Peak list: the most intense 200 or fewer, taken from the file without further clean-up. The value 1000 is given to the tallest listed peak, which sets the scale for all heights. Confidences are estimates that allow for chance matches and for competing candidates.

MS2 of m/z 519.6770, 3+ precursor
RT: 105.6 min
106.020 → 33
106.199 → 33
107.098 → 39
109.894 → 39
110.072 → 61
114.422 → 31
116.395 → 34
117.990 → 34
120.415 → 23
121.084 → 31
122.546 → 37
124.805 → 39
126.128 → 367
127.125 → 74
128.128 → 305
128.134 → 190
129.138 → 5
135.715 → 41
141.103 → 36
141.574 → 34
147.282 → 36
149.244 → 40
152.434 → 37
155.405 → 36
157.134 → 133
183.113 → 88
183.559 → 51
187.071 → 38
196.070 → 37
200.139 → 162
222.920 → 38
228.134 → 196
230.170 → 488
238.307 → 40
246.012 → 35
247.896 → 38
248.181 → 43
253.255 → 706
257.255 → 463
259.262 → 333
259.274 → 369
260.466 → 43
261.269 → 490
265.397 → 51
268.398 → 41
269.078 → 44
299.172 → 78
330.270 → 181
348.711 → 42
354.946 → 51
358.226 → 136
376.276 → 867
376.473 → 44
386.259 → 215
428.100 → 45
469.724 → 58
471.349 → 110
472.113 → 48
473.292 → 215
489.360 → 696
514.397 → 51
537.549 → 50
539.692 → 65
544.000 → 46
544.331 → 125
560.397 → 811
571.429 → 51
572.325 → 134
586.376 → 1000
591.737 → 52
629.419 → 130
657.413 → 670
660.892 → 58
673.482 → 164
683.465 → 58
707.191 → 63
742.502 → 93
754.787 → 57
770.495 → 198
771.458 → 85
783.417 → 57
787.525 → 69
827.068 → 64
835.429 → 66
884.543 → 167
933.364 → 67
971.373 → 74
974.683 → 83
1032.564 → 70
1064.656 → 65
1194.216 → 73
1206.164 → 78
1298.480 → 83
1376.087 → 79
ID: LK(tmt)DALNLAIK(tmt)
Reliability: confident
Monoisotopic mass: 1556.0067 Da
Annotation: tag reporter 126.128, tag reporter 127.125, tag reporter 128.128, tag reporter 128.134, tag reporter 129.138, intact tag 230.170, internal-ALN 299.172, y1 376.276, b2 471.349, y2 489.360, internal-K(tmt)DA 544.331, y3 560.397, b3 586.376, a4 629.419, b4 657.413, y4 673.482, a5 742.502, b5 770.495, y5 787.525, b6 884.543

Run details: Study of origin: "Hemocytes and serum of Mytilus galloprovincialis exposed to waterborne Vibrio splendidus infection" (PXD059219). Sample from Mytilus galloprovincialis. The sample: run type: fraction series; material: hemocytes; tmt mix: 5 control and 5 Vibrio splendidus infected pools; fraction: high pH fraction 7. Digestion was done with trypsin. For these measurements the instrument was LTQ Orbitrap Elite.